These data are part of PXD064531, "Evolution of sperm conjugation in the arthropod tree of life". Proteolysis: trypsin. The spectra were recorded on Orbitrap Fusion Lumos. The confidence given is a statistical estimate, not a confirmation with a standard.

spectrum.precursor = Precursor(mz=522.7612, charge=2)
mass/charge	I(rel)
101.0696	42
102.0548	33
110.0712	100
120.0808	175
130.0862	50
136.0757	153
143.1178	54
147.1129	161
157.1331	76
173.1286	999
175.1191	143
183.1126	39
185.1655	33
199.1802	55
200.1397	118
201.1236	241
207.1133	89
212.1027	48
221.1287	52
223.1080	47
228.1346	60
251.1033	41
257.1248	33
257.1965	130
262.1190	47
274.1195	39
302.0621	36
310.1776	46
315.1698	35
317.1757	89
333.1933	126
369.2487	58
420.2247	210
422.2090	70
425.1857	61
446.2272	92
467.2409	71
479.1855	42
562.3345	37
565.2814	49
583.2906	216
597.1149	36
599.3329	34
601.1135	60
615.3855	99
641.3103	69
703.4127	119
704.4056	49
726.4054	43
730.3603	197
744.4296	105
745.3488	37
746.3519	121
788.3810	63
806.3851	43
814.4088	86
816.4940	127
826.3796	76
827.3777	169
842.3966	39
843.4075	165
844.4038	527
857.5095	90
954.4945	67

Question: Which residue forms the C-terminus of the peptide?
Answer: Lysine, written K.

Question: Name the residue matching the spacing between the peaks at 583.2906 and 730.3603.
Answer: The residue matching the gap of 147.0697 is phenylalanine (F), residue mass 147.0684.

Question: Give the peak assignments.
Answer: 120.0808 is immonium F; 130.0862 is y1-NH3+; 136.0757 is immonium Y; 147.1129 is y1+; 173.1286 is a2+; 183.1126 is b2-H2O+; 200.1397 is int LN-CO; 201.1236 is b2+; 223.1080 is int YS-CO; 228.1346 is int LN; 251.1033 is int YS; 262.1190 is int NF; 274.1195 is int SW; 315.1698 is b3+; 333.1933 is y2+; 420.2247 is y3+; 425.1857 is int NFY; 565.2814 is y4-H2O+; 583.2906 is y4+; 730.3603 is y5+; 826.3796 is y6-H2O+; 827.3777 is y6-NH3+; 844.4038 is y6+

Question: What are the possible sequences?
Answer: SLNFYSWK - 99%

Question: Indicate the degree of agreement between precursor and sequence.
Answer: We calculate m/z 522.7611, so the error is +0.2 ppm.